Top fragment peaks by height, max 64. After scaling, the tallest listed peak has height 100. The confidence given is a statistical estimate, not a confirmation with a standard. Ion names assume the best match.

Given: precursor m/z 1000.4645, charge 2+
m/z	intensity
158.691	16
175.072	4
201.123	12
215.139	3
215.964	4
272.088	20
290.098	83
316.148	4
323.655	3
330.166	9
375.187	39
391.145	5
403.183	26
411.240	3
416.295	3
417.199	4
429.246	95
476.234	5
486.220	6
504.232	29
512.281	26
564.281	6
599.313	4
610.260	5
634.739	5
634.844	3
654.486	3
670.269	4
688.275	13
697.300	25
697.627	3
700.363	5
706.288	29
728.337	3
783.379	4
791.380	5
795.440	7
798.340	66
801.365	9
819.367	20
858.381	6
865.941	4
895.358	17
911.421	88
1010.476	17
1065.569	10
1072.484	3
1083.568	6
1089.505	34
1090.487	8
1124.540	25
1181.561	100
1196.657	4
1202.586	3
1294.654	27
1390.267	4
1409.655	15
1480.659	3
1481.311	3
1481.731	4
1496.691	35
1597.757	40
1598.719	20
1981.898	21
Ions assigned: 429.25 (y4) | 610.26 (y5) | 697.30 (y6) | 798.34 (y7) | 911.42 (y8) | 1010.48 (y9) | 1124.54 (y10) | 1181.56 (y11) | 1294.65 (y12) | 1409.66 (y13) | 1496.69 (y14) | 1597.76 (y15) | 175.07 (b2) | 290.10 (b3) | 403.18 (b4) | 504.23 (b5) | 706.29 (b7) | 819.37 (b8) | 1089.51 (b11) | 1202.59 (b12) | 201.12 (y2-NH3) | 512.28 (y5-H3PO4) | 599.31 (y6-H3PO4) | 700.36 (y7-H3PO4) | 1083.57 (y11-H3PO4) | 1196.66 (y12-H3PO4) | 272.09 (b3-H2O) | 486.22 (b5-H2O) | 688.28 (b7-H2O) | 801.37 (b8-H2O) | 858.38 (b9-H2O) | 1072.48 (b11-NH3) | 375.19 (a4) | 476.23 (a5) | 791.38 (a8) | 215.14 (internal IT) | 316.15 (internal SDI) | 330.17 (internal DIT) | 417.20 (internal SDIT)
Sequence: SSDITSDLGNVLTST[+79.9663]PNAK - near certain, 99%
Mods: phosphorylation on T15 | Formula: C79H135N22O36P | Calculated monoisotopic mass: 1998.9147 Da | Explained intensity: 85% | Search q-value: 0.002 | Order not fixed by the main ion series: P16-K19

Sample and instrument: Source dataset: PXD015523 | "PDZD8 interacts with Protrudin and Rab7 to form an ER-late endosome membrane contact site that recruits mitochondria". The biological material was derived from Homo sapiens. Conditions of this sample: strain: HCT116; material: cells; treatment: DSP crosslinking; extract: immunoprecipitation, on-bead tryptic digest. Protein cleavage by trypsin. Spectra from Q Exactive Plus. These are deconvoluted peaks, so an ion of higher charge, the precursor included, can appear at its 1+ m/z.